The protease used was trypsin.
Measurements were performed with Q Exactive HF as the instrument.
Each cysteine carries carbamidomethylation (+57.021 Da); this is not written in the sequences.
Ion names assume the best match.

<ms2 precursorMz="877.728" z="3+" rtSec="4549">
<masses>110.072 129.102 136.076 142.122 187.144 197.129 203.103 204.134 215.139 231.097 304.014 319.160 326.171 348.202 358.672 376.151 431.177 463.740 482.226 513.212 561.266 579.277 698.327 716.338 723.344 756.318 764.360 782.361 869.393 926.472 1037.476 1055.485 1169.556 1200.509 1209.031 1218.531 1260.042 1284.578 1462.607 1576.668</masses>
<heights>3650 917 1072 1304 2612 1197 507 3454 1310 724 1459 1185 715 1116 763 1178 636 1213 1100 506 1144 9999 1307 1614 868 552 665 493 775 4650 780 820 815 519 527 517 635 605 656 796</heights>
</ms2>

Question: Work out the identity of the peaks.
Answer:
ion	m/z
y2 +GK	204.13
y3 +D	319.16
y4 +Y	482.23
y5 +P	579.28
y6 +H	716.34
y6++	358.67
y8 +PL	926.47
y8++	463.74
y10 +NE	1169.56
y11 +D	1284.58
y20++	1209.03
b2 +IT	215.14
b7	782.36
b8 +S	869.39
b9 +W	1055.49
b10 +Y	1218.53
b12 +ED	1462.61
b13 +N	1576.67
y1-H2O	129.10
y5-H2O	561.27
y6-H2O	698.33
b2-H2O	197.13
b3-H2O	326.17
b7-H2O	764.36
b9-H2O	1037.48
a2	187.14
int. TE-CO	203.10
int. TE	231.10
int. PLH	348.20
int. PYD	376.15
int. TEEA	431.18
int. HPYD	513.21
int. PLHPYD	723.34
immonium H	110.07
immonium Y	136.08

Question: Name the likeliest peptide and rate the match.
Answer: ITEEATHSWYEDNEPLHPYDGK, 0.99

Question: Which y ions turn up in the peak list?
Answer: y2, y3, y4, y5, y6, y8, y10, y11 and y20.

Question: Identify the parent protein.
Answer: Membrane-bound hydrogenase 1 large subunit (hyaB, A0AAI8QGT9), residues 317 to 338.

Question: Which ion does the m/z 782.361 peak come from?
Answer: mz=782.361; ion=b7; description=the first 7 residues (ITEEATH), charge 1+